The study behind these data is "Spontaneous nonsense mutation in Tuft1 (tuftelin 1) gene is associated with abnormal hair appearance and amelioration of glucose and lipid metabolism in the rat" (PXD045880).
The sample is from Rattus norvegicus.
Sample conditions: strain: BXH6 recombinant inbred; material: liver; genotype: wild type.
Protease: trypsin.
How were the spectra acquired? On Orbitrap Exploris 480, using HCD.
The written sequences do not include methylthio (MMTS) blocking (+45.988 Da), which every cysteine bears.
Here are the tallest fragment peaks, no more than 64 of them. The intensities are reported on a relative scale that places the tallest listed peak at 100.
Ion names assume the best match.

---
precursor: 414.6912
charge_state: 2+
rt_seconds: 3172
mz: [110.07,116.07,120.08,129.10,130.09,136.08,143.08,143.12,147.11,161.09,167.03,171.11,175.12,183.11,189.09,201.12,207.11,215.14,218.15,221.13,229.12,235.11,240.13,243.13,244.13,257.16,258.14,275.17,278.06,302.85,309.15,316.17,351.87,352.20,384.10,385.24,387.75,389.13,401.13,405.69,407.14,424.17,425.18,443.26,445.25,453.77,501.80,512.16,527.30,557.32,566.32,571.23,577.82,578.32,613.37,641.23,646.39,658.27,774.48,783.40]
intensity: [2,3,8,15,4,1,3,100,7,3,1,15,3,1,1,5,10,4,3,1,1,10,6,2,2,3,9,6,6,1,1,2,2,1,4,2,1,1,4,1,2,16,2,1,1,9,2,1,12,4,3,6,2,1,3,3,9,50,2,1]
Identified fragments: 147.11 = y1 | 275.17 = y2 | 424.17 = y3 | 571.23 = y4 | 658.27 = y5 | 171.11 = b2 | 258.14 = b3 | 129.10 = y1-H2O | 130.09 = y1-NH3 | 257.16 = y2-H2O | 407.14 = y3-NH3 | 240.13 = b3-H2O | 143.12 = a2 | 405.69 = prec-H2O++ | 183.11 = int(IS-H2O) | 201.12 = int(IS) | 207.11 = int(SF-CO) | 235.11 = int(SF) | 278.06 = int(CQ) | 384.10 = int(SFC) | 512.16 = int(SFCQ) | 120.08 = imm F
First choice: GISFCQK
Match confidence: confident, 99%
Modifications: only the fixed ones
Matched intensity: 73%
Backbone bonds with an ion: 5 of 6
Protein: Glutaminase liver isoform, mitochondrial (Gls2, P28492)
Location: 447-453
Measured neutral mass: 827.368 Da
Order not shown by the fragments: G1-I2